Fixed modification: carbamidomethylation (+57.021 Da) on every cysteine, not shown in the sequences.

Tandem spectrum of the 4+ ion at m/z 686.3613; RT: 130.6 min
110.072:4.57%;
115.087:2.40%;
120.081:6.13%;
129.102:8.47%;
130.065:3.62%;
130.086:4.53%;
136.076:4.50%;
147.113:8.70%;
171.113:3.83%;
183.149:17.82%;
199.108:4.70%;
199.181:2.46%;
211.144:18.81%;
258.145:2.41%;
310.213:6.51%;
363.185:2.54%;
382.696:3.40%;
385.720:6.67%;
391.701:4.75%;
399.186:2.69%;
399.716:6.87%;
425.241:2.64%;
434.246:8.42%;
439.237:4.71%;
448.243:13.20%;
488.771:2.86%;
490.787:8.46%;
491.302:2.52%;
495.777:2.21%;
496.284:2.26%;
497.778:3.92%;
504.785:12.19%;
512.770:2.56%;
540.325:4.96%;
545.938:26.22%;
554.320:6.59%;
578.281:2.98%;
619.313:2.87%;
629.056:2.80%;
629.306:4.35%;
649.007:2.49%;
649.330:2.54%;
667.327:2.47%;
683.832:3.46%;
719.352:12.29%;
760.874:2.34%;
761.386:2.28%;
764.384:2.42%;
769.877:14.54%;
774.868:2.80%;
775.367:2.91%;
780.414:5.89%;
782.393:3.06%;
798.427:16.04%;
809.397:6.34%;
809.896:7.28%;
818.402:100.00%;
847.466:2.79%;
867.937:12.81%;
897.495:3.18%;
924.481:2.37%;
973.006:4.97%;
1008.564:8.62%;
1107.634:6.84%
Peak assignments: 110.072 -> Imm-H, 120.081 -> Imm-F, 129.102 -> y1-H2O, 130.086 -> y1-NH3, 147.113 -> y1, 171.113 -> internal-PT-CO, 183.149 -> internal-IP-CO, 199.108 -> internal-PT, 211.144 -> internal-IP, 258.145 -> y2-H2O, 310.213 -> internal-PIV, 363.185 -> y3, 399.186 -> internal-PTAE, 399.716 -> b8^2, 439.237 -> b9-H2O^2, 448.243 -> b9^2, 495.777 -> b10-H2O^2, 496.284 -> b10-H2O^2 M+1, 504.785 -> b10^2, 545.938 -> y15^3, 554.320 -> b11^2, 578.281 -> y6, 619.313 -> y11^2, 649.007 -> y18^3, 667.327 -> b7-H2O, 683.832 -> y12^2, 719.352 -> y13^2, 760.874 -> y14-H2O^2, 769.877 -> y14^2, 780.414 -> b8-H2O, 798.427 -> b8, 809.397 -> y15-H2O^2, 809.896 -> y15-NH3^2, 818.402 -> y15^2, 847.466 -> y8, 867.937 -> y16^2, 924.481 -> y17^2, 973.006 -> y18^2, 1008.564 -> b10, 1107.634 -> b11
Assignment: FGKHGGTIPIVPTAEFQDRISGASEK - fairly high
Chemical formula: C122H192N34O38; Bonds covered: 12 of 25; From protein: Glutamate dehydrogenase 1, mitochondrial (GLUD1, P00367); Neutral mass: 2741.416 Da; Stretches of unproven order: F1-I8, F16-D18, R19-I20, S21-A23, S24-E25

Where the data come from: Sample from Homo sapiens. Recorded for this sample: method: Q Exactive, LC-MS/MS. Proteolysis: trypsin. Fragmentation was done with HCD.